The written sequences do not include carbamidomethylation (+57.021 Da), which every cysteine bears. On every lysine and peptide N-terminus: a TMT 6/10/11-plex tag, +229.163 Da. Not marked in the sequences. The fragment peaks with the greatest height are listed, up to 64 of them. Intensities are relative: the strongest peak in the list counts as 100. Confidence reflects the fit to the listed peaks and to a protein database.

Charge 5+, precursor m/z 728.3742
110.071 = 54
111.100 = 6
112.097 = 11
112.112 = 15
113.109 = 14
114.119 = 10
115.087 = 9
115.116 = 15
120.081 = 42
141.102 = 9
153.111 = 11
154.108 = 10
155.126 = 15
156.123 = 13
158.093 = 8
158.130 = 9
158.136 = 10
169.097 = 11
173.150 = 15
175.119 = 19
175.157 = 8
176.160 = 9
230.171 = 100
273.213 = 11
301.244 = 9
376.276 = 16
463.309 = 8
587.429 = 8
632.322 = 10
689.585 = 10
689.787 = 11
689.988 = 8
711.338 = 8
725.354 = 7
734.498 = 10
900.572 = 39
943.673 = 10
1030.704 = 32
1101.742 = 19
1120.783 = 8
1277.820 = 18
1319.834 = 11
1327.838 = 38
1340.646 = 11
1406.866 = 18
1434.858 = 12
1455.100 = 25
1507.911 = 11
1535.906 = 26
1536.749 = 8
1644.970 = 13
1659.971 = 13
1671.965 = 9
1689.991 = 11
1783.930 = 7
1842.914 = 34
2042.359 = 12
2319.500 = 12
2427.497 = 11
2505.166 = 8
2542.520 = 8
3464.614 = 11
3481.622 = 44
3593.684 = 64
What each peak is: {"imm. H": 110.071, "imm. F": 120.081, "cleaved tag": 230.171, "y1+": 376.276, "b1+": 587.429, "b2+": 734.498, "b4-H3PO4+": 900.572, "y4+": 943.673, "y5+": 1030.704, "y8+": 1319.834, "y9+": 1434.858, "y11+": 1659.971}
ID: KFPS[+79.9663]PPHSSNGHS[+79.9663]PQDTSTSPIKK
Reliability: 0.50
Other candidates: KFPS[+79.9663]PPHS[+79.9663]SNGHSPQDTSTSPIKK [0.15]; KFPS[+79.9663]PPHSS[+79.9663]NGHSPQDTSTSPIKK [0.10]; KFPSPPHS[+79.9663]SNGHS[+79.9663]PQDTSTSPIKK [0.05]
These differ only in where the modification sits.
Source protein: MYND-type zinc finger-containing chromatin reader ZMYND8 (ZMYND8, Q9ULU4)

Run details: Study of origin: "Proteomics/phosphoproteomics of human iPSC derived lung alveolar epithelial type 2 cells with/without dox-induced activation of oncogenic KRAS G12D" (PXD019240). Taxon: Homo sapiens. Sample conditions: strain: iPSC line with NKX2-1 GFP and SFTPC tdTomato reporters; material: iPSC-derived alveolar epithelial type 2 cells; genotype: doxycycline-inducible KRAS G12D in AAVS1; extract: phosphopeptide enrichment; tmt mix: doxycycline vs vehicle. The proteins had been digested by trypsin. MS/MS acquired on Q Exactive HF-X. Fragment m/z values are singly charged equivalents where a charge could be assigned, and as recorded otherwise.